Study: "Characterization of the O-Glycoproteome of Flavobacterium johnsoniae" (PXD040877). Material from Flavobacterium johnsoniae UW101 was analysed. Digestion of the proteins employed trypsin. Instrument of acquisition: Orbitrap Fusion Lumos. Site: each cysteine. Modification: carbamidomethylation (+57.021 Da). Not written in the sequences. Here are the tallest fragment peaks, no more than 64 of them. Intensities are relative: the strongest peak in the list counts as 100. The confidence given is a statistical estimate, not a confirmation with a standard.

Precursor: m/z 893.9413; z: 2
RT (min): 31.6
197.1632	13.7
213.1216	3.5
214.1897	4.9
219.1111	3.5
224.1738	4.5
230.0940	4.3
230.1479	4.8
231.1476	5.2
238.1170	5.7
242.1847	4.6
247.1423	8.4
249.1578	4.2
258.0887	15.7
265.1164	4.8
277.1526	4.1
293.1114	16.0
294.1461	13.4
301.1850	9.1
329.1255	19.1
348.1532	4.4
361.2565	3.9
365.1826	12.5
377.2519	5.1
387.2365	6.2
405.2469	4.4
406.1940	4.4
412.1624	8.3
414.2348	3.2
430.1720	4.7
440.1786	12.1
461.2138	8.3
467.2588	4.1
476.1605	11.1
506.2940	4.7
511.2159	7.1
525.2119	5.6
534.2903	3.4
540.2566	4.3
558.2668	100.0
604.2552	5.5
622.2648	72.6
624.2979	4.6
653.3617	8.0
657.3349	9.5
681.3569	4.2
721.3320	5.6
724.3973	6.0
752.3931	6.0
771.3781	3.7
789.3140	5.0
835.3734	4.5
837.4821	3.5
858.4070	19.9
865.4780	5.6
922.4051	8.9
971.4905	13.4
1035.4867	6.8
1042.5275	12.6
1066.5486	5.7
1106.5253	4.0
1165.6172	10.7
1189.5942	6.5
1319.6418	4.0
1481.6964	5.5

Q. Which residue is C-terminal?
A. Lysine, i.e. K.

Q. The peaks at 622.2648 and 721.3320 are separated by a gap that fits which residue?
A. The peaks are 99.0672 apart, matching valine (V) with residue mass 99.0684.

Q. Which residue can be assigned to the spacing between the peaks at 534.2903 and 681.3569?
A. For a gap of 147.0666, the match is phenylalanine (F), with residue mass 147.0684.

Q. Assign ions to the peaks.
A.
294.1461 y_2
365.1826 y_3
525.2119 y_4
622.2648 y_5
721.3320 y_6
835.3734 y_7
922.4051 y_8
1035.4867 y_9
1106.5253 y_10
242.1847 b_2
405.2469 b_3
534.2903 b_4
681.3569 b_5
752.3931 b_6
865.4780 b_7
1066.5486 b_9
1165.6172 b_10
230.1479 y_2-CH4SO
301.1850 y_3-CH4SO
348.1532 y_3-NH3
461.2138 y_4-CH4SO
558.2668 y_5-CH4SO
657.3349 y_6-CH4SO
771.3781 y_7-CH4SO
858.4070 y_8-CH4SO
971.4905 y_9-CH4SO
1042.5275 y_10-CH4SO
1189.5942 y_11-CH4SO
1481.6964 y_13-CH4SO
224.1738 b_2-H2O
387.2365 b_3-H2O
214.1897 a_2
377.2519 a_3
506.2940 a_4
653.3617 a_5
724.3973 a_6
837.4821 a_7
329.1255 internal PCA
406.1940 internal IYE
414.2348 internal LSNV
440.1786 internal YEF
476.1605 internal PCAM[Oxidation]
511.2159 internal YEFA

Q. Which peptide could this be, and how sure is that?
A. KIYEFALSNVPCAM[Oxidation]K (0.99)

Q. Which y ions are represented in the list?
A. y2, y3, y4, y5, y6, y7, y8, y9 and y10.

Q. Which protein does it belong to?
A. Beta-ketoacyl-acyl-carrier-protein synthase I (Fjoh_0446, A5FMT1), residues 236 to 250.

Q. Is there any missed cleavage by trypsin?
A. Yes, 1: after K1.

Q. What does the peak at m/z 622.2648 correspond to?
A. The peak at m/z 622.2648 is the ion y_5, which here means the last 5 residues (PCAMK), charge 1+.